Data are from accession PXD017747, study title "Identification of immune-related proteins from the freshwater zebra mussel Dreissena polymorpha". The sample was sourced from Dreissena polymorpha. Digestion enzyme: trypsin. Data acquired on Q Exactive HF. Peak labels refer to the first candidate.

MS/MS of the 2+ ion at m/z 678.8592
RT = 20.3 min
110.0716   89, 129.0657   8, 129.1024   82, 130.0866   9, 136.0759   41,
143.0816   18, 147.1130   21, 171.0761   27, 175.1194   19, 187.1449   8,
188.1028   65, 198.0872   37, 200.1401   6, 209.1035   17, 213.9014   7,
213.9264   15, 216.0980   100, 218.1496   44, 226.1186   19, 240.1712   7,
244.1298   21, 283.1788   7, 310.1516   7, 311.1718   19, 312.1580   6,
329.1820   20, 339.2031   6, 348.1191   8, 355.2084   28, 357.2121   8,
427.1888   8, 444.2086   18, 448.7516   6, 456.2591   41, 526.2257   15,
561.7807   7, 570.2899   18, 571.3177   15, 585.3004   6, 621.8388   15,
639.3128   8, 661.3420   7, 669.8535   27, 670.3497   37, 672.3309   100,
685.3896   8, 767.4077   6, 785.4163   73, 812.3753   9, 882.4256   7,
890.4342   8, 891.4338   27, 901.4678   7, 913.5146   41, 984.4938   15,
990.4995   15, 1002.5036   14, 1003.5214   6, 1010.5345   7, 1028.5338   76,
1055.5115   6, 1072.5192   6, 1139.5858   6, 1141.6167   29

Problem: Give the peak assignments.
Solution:
y1: 147.1130
y2: 218.1496
y3: 355.2084
y4: 456.2591
y5: 585.3004
y6: 672.3309
y7: 785.4163
y8: 913.5146
y9: 1028.5338
y10: 1141.6167
y10++: 571.3177
y11++: 621.8388
b2: 216.0980
b3: 329.1820
b4: 444.2086
b6: 685.3896
b8: 901.4678
b9: 1002.5036
b10: 1139.5858
b10++: 570.2899
y1-H2O: 129.1024
y1-NH3: 130.0866
y2-H2O: 200.1401
y7-H2O: 767.4077
y8-NH3++: 448.7516
y9-H2O: 1010.5345
b2-H2O: 198.0872
b3-H2O: 311.1718
b3-NH3: 312.1580
b4-NH3: 427.1888
b9-H2O: 984.4938
b10-NH3++: 561.7807
a2: 188.1028
parent-H2O++: 669.8535
parent-NH3++: 670.3497
int(HA): 209.1035
int(DK): 244.1298
int(THA): 310.1516
int(LDK): 357.2121
immonium H: 110.0716

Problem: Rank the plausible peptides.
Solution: NTLDKISETHAK
Confidence in the match: 99%

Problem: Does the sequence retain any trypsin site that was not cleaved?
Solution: Missed cleavage count: 1; located after K5.

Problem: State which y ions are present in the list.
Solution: y1, y2, y3, y4, y5, y6, y7, y8, y9, y10 and y11.